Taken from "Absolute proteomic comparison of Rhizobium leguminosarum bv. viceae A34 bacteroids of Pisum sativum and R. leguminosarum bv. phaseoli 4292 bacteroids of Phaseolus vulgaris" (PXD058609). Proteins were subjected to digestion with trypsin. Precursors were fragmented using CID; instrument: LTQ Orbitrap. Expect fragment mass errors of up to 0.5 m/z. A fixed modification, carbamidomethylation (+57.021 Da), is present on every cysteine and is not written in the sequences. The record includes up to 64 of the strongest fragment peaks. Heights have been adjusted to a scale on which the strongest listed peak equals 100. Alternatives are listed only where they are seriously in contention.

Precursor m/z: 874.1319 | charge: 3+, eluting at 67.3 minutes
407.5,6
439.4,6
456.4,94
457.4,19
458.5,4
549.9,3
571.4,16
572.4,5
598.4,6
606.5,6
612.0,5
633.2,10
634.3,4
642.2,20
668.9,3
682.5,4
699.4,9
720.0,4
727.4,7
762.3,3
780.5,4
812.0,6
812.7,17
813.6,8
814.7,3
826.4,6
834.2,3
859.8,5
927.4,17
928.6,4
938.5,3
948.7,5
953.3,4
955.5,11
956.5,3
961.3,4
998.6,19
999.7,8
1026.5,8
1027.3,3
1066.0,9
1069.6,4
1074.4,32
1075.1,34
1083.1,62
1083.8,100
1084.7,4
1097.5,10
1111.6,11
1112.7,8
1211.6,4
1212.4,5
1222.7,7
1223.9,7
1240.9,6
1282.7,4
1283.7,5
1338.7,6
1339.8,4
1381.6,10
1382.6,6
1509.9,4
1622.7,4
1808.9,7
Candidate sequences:
- NRTPEEVEAANAVQLADLKDPIAR (0.99)
Modifications: none
Chemical formula: C111H186N34O39
Monoisotopic mass: 2619.3616 Da
Intensity explained: 64%
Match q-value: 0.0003
Species: Rhizobium leguminosarum
Residues the ladder does not order: N1-E5, A16-D17, P21-R24
Peaks accounted for: 456.4: y4, 571.4: y5, 699.4: y6, 812.7: y7, 998.6: y9, 1111.6: y10, 598.4: b5, 727.4: b6, 826.4: b7, 955.5: b8, 1026.5: b9, 1097.5: b10, 1211.6: b11, 606.5: b11 2+, 1282.7: b12, 642.2: b12 2+, 1381.6: b13, 1509.9: b14, 1622.7: b15, 812.0: b15 2+, 1808.9: b17, 1083.1: b20 2+, 1222.7: y11-NH3, 1069.6: a10, 633.2: b12-H2O 2+ or b12-NH3 2+, 927.4: y8 or a8, 1074.4: b20-H2O 2+ or b20-NH3 2+, 457.4: y4 M+1, 572.4: y5 M+1, 813.6: y7 M+1, 956.5: b8 M+1, 999.7: y9 M+1, 1112.7: y10 M+1, 1382.6: b13 M+1